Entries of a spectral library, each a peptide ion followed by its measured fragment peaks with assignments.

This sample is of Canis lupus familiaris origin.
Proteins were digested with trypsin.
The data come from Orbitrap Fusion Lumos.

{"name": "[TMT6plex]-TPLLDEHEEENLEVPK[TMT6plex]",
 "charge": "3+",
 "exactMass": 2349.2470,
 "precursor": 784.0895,
 "mz": [110.07,147.96,147.97,147.98,147.99,221.10,230.17,267.11,303.22,331.22,344.21,376.28,414.29,430.29,473.33,481.27,504.29,525.20,541.36,568.81,572.40,580.34,633.33,638.32,647.33,654.44,671.32,701.44,759.87,769.47,814.52,870.52,898.51,928.56,1035.57,1164.61,1422.70,1536.74,1566.89,1649.82],
 "rel": [22.7,5.0,10.9,9.4,6.5,5.4,42.3,12.6,4.8,21.5,5.3,32.5,5.4,4.9,100.0,5.8,8.5,4.6,9.2,5.4,16.2,4.7,6.5,4.8,20.4,7.9,20.8,14.1,4.6,48.4,7.4,4.8,46.2,5.3,30.9,23.4,16.2,21.2,37.8,5.1],
 "label": ["imm H","","","","","","tag ion","internal EH","a1","b1","","y1","","","y2","","","internal EHEE","b3","","y3","","","b9-H2O²⁺","b9²⁺","b4","","y4","b11-H2O²⁺","b5","y5","a6","b6","y6","b7","b8","b10","b11","","b12"]}
Conf.: confident

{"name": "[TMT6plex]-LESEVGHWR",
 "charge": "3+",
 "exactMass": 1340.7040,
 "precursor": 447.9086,
 "mz": [102.05,110.07,158.09,167.09,175.12,178.06,195.09,199.07,230.17,246.16,248.18,249.63,260.62,278.14,294.16,296.15,299.15,315.26,327.14,343.25,344.17,361.20,376.28,381.17,444.30,472.26,472.30,498.26,531.33,538.25,541.32,555.28,559.33,654.35,660.38,670.36,688.37,765.38,787.44,844.46],
 "rel": [15.4,34.1,7.2,11.7,41.4,7.7,39.2,8.9,41.8,14.0,8.1,32.7,7.3,10.0,7.7,6.9,9.5,21.4,10.1,45.4,23.1,61.6,6.7,7.2,21.5,7.2,79.8,26.6,27.1,10.0,28.9,100.0,89.8,28.1,47.7,7.9,76.4,7.6,7.8,13.0],
 "label": ["imm E","imm H","y1-NH3","internal GH-CO","y1","","internal GH","","tag ion","","","y3²⁺","","y4²⁺","internal VGH","","","a1","","b1","y2-NH3","y2","","internal GHW","a2","","b2","y3","a3","y4-NH3","b3-H2O","y4","b3","y5","a4","b4-H2O","b4","y6-H2O","b5","b6"]}
Conf.: confident

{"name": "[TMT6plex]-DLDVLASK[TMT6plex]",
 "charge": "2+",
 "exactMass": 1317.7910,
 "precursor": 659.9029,
 "mz": [173.15,176.16,186.15,188.16,230.17,273.21,328.19,344.15,345.20,376.28,430.29,445.30,458.28,463.31,475.31,475.34,501.32,534.35,573.31,644.38,647.43,650.90,671.39,672.38,746.50,757.47,785.46,828.50,856.50,861.52,925.53,943.53,961.54,974.61,1089.64,1142.67,1143.65,1146.66,1160.67,1163.68],
 "rel": [2.2,4.1,2.5,3.4,44.4,4.3,1.9,1.9,42.3,23.2,6.7,1.9,11.2,32.9,3.7,2.4,3.4,33.2,100.0,6.8,29.9,8.7,3.0,40.4,32.1,3.9,37.5,3.1,22.8,13.0,2.5,8.9,5.8,14.8,12.1,1.9,5.3,2.8,33.7,16.8],
 "label": ["","","","","tag ion","","internal LDV","","b1","y1","a2","y2-H2O","b2","y2","","","","y3","b3","a4","y4","parent-H2O²⁺","","b4","y5","a5","b5","a6","b6","y6","b7-H2O","b7","","y7","","","","","",""]}
Conf.: confident

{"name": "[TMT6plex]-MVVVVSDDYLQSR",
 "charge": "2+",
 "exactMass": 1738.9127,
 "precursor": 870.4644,
 "mz": [136.08,147.81,147.98,148.25,171.39,173.15,175.12,195.66,202.75,230.17,257.51,281.60,281.70,311.25,312.92,318.09,333.22,347.52,361.21,372.83,376.28,432.29,460.28,513.35,559.35,604.38,658.42,666.36,781.38,983.44,1075.57,1082.51,1182.58,1275.99,1280.65,1281.65,1380.72,1511.76,1583.80,1585.80],
 "rel": [7.5,5.8,100.0,5.6,6.5,6.5,8.7,5.8,6.7,54.3,6.5,5.9,6.5,7.2,6.8,8.9,18.1,6.9,32.9,7.1,8.7,8.1,29.2,8.7,20.8,8.0,18.7,38.9,20.6,7.6,11.8,8.4,14.4,9.2,9.9,20.5,19.3,11.0,8.2,24.5],
 "label": ["imm Y","","","","","","y1","","","tag ion","","","","","","internal SDD","a1","","b1","","","a2","b2","","b3","","b4","y5","y6","y8","","y9","","","y11","","","","",""]}
Conf.: confident